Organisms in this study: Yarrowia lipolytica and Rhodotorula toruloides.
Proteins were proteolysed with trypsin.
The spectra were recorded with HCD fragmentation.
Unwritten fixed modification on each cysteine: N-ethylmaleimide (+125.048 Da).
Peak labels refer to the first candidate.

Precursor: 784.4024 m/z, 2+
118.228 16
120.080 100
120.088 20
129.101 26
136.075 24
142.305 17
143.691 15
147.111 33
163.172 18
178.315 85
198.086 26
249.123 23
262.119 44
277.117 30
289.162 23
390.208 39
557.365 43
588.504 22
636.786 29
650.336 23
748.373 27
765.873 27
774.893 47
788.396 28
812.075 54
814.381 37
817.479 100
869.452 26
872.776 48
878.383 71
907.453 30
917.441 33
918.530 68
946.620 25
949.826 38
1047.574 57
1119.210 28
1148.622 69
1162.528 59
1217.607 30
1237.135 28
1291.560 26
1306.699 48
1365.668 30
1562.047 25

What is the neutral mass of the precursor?
The calculation (m/z − 1.00728) × 2 returns 1566.790 Da.

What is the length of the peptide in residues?
14 residues in total.

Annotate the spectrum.
y1 +K = 147.111, y5 = 557.365, y7 +PY = 817.479, y8 +T = 918.530, y9 +E = 1047.574, y10 +T = 1148.622, y12 +GT = 1306.699, b2 +FN = 262.119, y1-H2O = 129.101, immonium F = 120.080, immonium Y = 136.075

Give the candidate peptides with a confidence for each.
FNGTTETPYPSLLK
Conf.: 0.99

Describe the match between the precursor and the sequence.
The calculated m/z comes out at 784.4038, for an error of -1.7 ppm.